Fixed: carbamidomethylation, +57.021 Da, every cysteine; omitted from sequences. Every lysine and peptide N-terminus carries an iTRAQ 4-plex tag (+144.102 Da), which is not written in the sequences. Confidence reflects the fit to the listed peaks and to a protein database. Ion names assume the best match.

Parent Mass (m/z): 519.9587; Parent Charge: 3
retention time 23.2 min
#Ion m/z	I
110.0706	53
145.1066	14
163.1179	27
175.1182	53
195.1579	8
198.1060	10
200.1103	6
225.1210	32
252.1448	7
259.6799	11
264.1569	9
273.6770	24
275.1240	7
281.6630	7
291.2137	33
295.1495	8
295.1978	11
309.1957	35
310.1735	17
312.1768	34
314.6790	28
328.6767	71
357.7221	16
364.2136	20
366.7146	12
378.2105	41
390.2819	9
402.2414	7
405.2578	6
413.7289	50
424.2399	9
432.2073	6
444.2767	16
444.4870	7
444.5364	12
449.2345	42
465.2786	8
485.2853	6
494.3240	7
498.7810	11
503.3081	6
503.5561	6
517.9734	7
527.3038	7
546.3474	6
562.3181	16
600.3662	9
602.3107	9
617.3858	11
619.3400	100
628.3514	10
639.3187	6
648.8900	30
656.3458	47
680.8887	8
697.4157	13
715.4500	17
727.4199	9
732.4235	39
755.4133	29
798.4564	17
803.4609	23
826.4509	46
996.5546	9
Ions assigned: 175.1182 = y1 +R, 312.1768 = y2 +H, 449.2345 = y3 +H, 225.1210 = y3++, 562.3181 = y4 +L, 281.6630 = y4++, 619.3400 = y5 +G, 310.1735 = y5++, 732.4235 = y6 +L, 366.7146 = y6++, 803.4609 = y7 +A, 527.3038 = b3 +RPE, 264.1569 = b3++, 656.3458 = b4 +E, 328.6767 = b4++, 755.4133 = b5 +V, 378.2105 = b5++, 826.4509 = b6 +A, 413.7289 = b6++, 996.5546 = b8 +LG, 498.7810 = b8++, 295.1495 = y2-NH3, 432.2073 = y3-NH3, 602.3107 = y5-NH3, 639.3187 = b4-NH3, 628.3514 = a4, 727.4199 = a5, 798.4564 = a6, 275.1240 = internal HH, 110.0706 = immonium H
First choice: RPEEVALGLHHR
P(correct): 99%
Precursor mass error: -7.4 ppm
Bonds covered: 9 of 11
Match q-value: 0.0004
Source protein: Mitochondrial potassium channel (CCDC51, Q96ER9)
Protein's organism: Homo sapiens
Order not fixed by the main ion series: R1-E3

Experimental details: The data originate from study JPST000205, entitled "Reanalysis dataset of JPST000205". Taxon: Homo sapiens. The enzyme used for digestion was trypsin. Source instrument: LTQ Orbitrap Velos.